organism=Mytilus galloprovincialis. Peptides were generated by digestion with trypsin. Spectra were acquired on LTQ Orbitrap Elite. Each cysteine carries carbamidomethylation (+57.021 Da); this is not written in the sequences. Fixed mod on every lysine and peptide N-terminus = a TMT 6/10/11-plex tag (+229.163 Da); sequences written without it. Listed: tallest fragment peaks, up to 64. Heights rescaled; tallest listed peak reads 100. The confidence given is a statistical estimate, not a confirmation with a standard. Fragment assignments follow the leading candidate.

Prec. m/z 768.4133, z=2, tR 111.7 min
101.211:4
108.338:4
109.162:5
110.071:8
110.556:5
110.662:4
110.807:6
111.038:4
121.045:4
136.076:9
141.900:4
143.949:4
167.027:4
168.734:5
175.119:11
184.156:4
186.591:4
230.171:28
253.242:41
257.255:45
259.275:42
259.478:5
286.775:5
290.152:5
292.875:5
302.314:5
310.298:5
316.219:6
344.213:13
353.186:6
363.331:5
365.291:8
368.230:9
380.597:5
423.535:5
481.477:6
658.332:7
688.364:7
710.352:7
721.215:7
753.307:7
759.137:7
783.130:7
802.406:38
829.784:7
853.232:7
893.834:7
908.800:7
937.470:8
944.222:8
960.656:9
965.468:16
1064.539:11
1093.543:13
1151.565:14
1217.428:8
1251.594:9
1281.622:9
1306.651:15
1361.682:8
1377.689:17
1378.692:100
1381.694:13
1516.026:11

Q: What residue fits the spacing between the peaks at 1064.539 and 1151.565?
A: A gap of 87.026 fits serine (S), residue mass 87.032.

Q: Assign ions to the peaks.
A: imm(Y) = 136.076 | y1 = 175.119 | intact tag = 230.171 | a1 = 316.219 | b1 = 344.213 | y3-NH3 = 368.230 | b5 = 688.364 | b6 = 802.406 | a7 = 937.470 | b7 = 965.468 | b8 = 1064.539 | y10 = 1093.543 | b9 = 1151.565

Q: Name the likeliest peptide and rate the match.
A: NVGGMNYVSPIR
Reliability: 0.99